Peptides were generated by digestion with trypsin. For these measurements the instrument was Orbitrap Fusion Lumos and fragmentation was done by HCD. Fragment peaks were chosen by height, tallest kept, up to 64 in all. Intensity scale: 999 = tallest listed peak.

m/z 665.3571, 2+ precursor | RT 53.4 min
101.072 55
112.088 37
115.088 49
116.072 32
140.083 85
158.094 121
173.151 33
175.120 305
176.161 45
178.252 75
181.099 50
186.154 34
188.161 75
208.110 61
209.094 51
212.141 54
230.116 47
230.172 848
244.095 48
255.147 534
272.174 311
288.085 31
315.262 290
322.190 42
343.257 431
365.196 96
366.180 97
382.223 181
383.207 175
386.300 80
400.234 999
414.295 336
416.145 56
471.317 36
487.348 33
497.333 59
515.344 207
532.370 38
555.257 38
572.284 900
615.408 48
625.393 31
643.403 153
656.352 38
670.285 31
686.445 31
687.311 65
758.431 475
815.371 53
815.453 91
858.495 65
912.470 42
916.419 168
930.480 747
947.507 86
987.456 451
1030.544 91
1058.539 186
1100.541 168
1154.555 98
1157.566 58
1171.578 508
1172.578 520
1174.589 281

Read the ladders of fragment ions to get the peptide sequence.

The neutral mass calculated from the precursor m/z 665.3571 and charge 2+ is 1328.700 Da.

Series: y; read from: C-terminus; start: water plus a proton (19.018):
y1 175.120: +156.102 = R
y2 272.174: +97.054 = P
y3 400.234: +128.060 = Q
y5 572.284: +172.050 = a gap, perhaps D + G
y6 687.311: +115.027 = D
y7 815.371: +128.060 = Q
y8 916.419: +101.048 = T
y9 987.456: +71.037 = A
From the last y ion to the intact peptide (MH+): 342.25 = L/I with the terminal +229.16

In the b series, reading runs from the N-terminus and begins at a proton (1.007):
b1 343.257: +342.250 = L/I with the terminal +229.16
b2 414.295: +71.038 = A
b3 515.344: +101.049 = T
b4 643.403: +128.059 = Q
b5 758.431: +115.028 = D
b6 815.453: +57.022 = G
b7 930.480: +115.027 = D
b8 1058.539: +128.059 = Q
From the final b ion to the whole peptide (MH+ minus water): 253.16 = a gap, perhaps P + R

Calculated mass 1328.689 Da; matched peptide [+229.1629]-LATQDGDQPR. Telling L from I takes more than these masses.

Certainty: 0.99
Ions assigned: Imm-Q = 101.07; Imm-R-NH3 = 112.09; y1-NH3 = 158.09; y1 = 175.12; int(TQ) = 230.12; tag ion = 230.17; int(QD) = 244.10; y2-NH3 = 255.15; y2 = 272.17; int(DGD) = 288.09; a1 = 315.26; b1 = 343.26; y3-H2O = 382.22; y3-NH3 = 383.21; a2 = 386.30; y3 = 400.23; b2 = 414.30; int(QDGD) = 416.15; a3 = 487.35; b3-H2O = 497.33; b3 = 515.34; y5-NH3 = 555.26; y5 = 572.28; a4 = 615.41; b4-H2O = 625.39; b4 = 643.40; precursor-H2O(2+) = 656.35; y6-NH3 = 670.29; y6 = 687.31; b5 = 758.43; y7 = 815.37; b6 = 815.45; b7-H2O = 912.47; y8 = 916.42; b7 = 930.48; y9 = 987.46; a8 = 1030.54; b8 = 1058.54